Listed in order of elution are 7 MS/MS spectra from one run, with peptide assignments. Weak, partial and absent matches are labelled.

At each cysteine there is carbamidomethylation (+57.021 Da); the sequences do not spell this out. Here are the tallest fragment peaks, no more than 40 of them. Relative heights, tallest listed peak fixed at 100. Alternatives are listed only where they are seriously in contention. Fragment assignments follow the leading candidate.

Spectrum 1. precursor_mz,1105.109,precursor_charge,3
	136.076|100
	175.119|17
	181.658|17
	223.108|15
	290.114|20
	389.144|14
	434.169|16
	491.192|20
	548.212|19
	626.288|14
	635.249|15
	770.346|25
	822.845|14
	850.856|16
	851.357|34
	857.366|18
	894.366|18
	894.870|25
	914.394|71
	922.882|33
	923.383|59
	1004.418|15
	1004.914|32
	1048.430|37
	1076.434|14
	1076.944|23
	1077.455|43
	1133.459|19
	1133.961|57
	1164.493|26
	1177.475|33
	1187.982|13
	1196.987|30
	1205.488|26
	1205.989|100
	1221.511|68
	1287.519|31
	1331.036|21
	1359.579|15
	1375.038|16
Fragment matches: none made
Call: unassigned
Measured neutral mass: 3312.305 Da
Part of the spectrum fits: GSYGSGGSSYGSGGGSYGSGGGGGGHGSYGSGSSSGGYR, charge 3, m/z 1104.77; its peaks: 175.119 y1 | 626.288 y6 | 770.346 y8 | 914.394 y10 | 1077.455 y11 | 1164.493 y12 | 1221.511 y13

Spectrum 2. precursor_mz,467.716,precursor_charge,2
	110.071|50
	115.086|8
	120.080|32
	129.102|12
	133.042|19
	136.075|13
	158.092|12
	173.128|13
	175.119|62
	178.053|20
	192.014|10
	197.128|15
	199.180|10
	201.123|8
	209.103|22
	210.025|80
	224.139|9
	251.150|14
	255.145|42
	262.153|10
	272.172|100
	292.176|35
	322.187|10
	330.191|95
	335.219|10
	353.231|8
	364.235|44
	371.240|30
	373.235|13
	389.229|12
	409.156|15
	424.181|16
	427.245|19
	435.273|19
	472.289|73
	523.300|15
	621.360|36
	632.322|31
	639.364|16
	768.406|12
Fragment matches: none made
Call: none found
Measured neutral mass: 933.417 Da
Part of the spectrum fits: LLHAFGECTVPR, charge 3, m/z 467.24; its peaks: 175.119 y1 | 272.172 y2 | 364.235 b3 | 371.240 y3 | 435.273 b4 | 472.289 y4 | 632.322 y5 | 639.364 b6 | 768.406 b7

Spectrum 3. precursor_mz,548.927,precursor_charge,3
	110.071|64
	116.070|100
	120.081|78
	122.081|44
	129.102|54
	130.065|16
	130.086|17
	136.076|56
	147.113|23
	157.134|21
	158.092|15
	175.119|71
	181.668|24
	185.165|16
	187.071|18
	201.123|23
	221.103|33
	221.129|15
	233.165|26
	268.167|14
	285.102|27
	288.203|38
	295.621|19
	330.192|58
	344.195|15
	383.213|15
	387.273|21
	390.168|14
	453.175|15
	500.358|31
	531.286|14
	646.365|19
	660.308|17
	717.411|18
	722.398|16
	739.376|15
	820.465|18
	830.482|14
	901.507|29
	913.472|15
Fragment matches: none made
Call: unassigned
Measured neutral mass: 1643.759 Da

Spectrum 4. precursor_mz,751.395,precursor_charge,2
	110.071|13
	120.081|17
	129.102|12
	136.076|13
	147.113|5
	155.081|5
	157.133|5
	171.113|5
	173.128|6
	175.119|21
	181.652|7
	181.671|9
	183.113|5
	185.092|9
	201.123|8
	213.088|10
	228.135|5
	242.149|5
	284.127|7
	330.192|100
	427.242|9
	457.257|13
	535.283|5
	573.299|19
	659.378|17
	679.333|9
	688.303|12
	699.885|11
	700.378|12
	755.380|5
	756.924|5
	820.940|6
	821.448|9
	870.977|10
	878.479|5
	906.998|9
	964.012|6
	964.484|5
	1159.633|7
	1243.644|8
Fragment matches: none made
Call: unassigned
Measured neutral mass: 1500.775 Da

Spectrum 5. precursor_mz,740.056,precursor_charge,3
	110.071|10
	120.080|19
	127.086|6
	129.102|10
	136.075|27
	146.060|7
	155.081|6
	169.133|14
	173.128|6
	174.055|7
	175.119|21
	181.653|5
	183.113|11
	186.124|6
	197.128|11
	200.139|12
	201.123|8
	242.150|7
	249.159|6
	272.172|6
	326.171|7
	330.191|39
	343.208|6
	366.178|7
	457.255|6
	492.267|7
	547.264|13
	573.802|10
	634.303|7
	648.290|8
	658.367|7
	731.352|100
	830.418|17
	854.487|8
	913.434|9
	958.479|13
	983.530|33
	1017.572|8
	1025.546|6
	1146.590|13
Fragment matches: none made
Call: not identified
Measured neutral mass: 2217.146 Da
Part of the spectrum fits: FSRPGLPVEYLQVPSPSMGR, charge 3, m/z 739.72; its peaks: 175.119 y1 | 547.264 y5 | 658.367 b6 | 731.352 y7 | 830.418 y8 | 854.487 b8 | 958.479 y9 | 983.530 b9 | 1146.590 b10

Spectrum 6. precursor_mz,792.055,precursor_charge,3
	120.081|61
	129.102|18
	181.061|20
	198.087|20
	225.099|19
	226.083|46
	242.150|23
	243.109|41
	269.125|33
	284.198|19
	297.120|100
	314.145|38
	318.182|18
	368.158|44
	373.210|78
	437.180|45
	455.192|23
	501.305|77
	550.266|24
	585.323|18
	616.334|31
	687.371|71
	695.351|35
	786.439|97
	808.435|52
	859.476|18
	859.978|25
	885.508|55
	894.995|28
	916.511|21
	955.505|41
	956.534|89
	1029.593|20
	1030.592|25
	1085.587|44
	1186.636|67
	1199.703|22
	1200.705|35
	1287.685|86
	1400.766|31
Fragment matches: 1085.587 y9 | 1186.636 y10 +T | 120.081 immonium F
Call: TGAVCPGSFDPVTLGHVDIFER (possible, 55%); another sequence or form (possible, 45%)
Measured neutral mass: 2373.143 Da
Further peaks fit a co-eluting peptide: LGLVGLINTLALEGAK, charge 2, m/z 791.48; its peaks: 284.198 b3 | 916.511 y9 | 1029.593 y10 | 1199.703 y12

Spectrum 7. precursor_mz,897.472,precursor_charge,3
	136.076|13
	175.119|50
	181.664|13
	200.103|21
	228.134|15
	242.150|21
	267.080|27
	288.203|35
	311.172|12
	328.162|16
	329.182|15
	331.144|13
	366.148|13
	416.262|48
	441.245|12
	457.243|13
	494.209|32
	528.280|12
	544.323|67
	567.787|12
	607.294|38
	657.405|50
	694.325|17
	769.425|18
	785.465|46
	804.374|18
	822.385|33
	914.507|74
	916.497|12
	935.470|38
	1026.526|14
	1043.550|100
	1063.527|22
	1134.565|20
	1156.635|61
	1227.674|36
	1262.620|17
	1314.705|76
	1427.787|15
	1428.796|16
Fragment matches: none made
Call: no peptide assigned
Measured neutral mass: 2689.394 Da

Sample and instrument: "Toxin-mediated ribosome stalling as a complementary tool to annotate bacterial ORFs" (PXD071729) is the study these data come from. The sample under study is from Mycobacterium tuberculosis H37Rv. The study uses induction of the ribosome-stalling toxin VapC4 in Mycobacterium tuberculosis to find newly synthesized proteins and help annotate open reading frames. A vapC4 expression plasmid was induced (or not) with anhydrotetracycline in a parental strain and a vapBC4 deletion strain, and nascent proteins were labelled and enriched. Digestion: trypsin. Instrument of acquisition: Orbitrap Eclipse.